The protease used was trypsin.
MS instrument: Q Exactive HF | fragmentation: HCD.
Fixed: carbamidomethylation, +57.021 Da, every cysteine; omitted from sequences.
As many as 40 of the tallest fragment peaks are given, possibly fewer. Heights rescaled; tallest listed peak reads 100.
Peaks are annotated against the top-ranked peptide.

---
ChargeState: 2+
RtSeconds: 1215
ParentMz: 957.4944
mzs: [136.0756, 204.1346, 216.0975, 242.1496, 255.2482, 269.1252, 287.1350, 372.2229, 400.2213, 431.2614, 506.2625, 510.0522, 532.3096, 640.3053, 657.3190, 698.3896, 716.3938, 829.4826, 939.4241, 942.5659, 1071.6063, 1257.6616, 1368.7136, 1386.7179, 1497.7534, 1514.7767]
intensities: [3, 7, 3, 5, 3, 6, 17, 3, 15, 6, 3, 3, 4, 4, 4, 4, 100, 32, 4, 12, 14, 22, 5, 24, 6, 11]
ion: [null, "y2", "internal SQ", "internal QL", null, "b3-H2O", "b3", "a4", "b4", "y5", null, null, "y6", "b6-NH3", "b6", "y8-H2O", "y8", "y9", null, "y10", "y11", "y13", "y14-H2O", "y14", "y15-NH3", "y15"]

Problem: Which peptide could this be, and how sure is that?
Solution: {"ASQLQEGEEILPSTGGIGK": "99%"}

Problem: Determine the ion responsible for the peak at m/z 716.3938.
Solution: m/z 716.3938 is assigned as y8, that is, the last 8 residues (PSTGGIGK), charge 1+.

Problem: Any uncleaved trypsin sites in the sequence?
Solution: No missed cleavages.

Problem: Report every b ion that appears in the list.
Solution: b3, b4 and b6.

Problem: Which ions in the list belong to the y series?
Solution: y2, y5, y6, y8, y9, y10, y11, y13, y14 and y15.